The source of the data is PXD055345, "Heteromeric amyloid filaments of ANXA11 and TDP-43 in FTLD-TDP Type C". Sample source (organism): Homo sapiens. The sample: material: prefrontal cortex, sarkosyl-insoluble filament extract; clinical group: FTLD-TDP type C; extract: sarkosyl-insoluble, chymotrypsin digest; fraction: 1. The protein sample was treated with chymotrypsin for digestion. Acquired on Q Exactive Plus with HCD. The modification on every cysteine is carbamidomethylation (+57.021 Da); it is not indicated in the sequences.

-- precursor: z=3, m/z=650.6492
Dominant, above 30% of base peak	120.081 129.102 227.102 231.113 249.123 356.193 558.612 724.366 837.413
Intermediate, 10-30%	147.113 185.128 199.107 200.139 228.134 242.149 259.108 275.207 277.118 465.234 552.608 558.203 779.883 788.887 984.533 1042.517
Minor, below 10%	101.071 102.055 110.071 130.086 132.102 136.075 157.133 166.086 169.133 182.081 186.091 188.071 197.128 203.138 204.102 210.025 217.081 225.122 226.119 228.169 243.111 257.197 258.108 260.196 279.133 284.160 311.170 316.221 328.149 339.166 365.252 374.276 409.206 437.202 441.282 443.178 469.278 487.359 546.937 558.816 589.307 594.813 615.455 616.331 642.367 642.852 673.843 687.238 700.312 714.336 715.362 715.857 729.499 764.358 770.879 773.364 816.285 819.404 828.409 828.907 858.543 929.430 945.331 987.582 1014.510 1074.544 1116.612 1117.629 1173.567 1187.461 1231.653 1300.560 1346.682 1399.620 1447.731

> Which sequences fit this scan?
  EFPETDDEEENKLVKK (confidence 0.99)

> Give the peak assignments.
{"558.612": "y14^3", "129.102": "y1-H2O", "249.123": "a2", "837.413": "y14^2", "724.366": "y12^2", "120.081": "imm. F", "788.887": "y13^2", "147.113": "y1", "275.207": "y2", "277.118": "b2", "779.883": "y13-H2O^2", "259.108": "b2-H2O", "558.203": "internal PETDD", "828.907": "y14-NH3^2", "616.331": "y10^2", "130.086": "y1-NH3", "102.055": "a1", "673.843": "y11^2", "828.409": "y14-H2O^2", "487.359": "y4", "328.149": "internal PET", "443.178": "internal PETD", "558.816": "y9^2", "715.857": "y12-NH3^2", "715.362": "y12-H2O^2", "374.276": "y3", "1447.731": "y12", "858.543": "y7", "987.582": "y8", "729.499": "y6", "1231.653": "y10", "257.197": "y2-H2O", "365.252": "y6^2", "1346.682": "y11", "615.455": "y5"}